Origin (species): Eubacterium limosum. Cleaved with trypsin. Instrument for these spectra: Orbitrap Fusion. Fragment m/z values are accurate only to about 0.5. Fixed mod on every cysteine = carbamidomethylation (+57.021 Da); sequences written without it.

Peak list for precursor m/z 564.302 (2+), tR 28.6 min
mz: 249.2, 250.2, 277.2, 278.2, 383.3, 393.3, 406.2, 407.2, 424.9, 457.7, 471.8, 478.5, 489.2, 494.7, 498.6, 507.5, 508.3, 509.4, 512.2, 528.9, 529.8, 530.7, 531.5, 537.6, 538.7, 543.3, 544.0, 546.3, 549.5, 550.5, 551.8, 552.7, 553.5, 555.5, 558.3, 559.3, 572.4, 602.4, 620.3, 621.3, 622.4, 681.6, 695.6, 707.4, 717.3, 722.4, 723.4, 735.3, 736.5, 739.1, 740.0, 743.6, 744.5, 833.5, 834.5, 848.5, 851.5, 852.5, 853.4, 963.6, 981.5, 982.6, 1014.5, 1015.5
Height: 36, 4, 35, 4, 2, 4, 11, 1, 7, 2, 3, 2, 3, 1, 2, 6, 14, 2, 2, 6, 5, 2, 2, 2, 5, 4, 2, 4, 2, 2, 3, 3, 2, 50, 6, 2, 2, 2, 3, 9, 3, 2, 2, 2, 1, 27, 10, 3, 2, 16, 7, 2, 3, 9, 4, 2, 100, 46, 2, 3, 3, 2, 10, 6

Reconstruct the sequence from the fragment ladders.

The precursor at m/z 564.302, charge 2+, has a neutral mass of 1126.589 Da.

y ions read from the C-terminal end; the starting point is water plus a proton (19.018):
y(n) 393.3: +374.3 = residues not identified by this step
y(n) 508.3: +115.0 = D
y(n) 621.3: +113.0 = L/I
y(n) 722.4: +101.1 = T
y(n) 851.5: +129.1 = E
y(n) 1014.5: +163.0 = Y
From the final y ion to the whole peptide (MH+): 113.1 = L/I

b ladder, starting at 1.007 for a proton, read from the N-terminus:
b2 277.2: +276.2 = a gap consistent with E + F, or E + M(+15.99), or L/I + Y
b3 406.2: +129.0 = E
b5 620.3: +214.1 = a gap consistent with D + V, or L/I + T
b6 735.3: +115.0 = D
b8 981.5: +246.2 = a gap consistent with D + M, or F + V, or M(+15.99) + V
(MH+ - H2O) less the final b ion: 128.1 = K/Q

Result: LYETLD<gap 246.2>(K/Q), incomplete where a mass is shown. Mass does not tell L from I, so L stands for either.

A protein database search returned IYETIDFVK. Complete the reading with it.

The gap of 246.2 is FV, calculated 246.137.
Its calculated mass is 1126.591 Da, and the precursor gives 1126.589.

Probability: 99%
Peak annotations:
y3+: 393.3
y4+: 508.3
y5+: 621.3
y6+: 722.4
y7+: 851.5
y8+: 1014.5
b2+: 277.2
b3+: 406.2
b5+: 620.3
b6+: 735.3
b8+: 981.5
y7-H2O+: 833.5
b4-H2O+: 489.2
b5-H2O+: 602.4
b8-H2O+: 963.6
a2+: 249.2
precursor-H2O++: 555.5
b3+ iso1: 407.2
y4+ iso1: 509.4
y5+ iso1: 622.4
y6+ iso1: 723.4
b6+ iso1: 736.5
y7+ iso1: 852.5
b8+ iso1: 982.6
y8+ iso1: 1015.5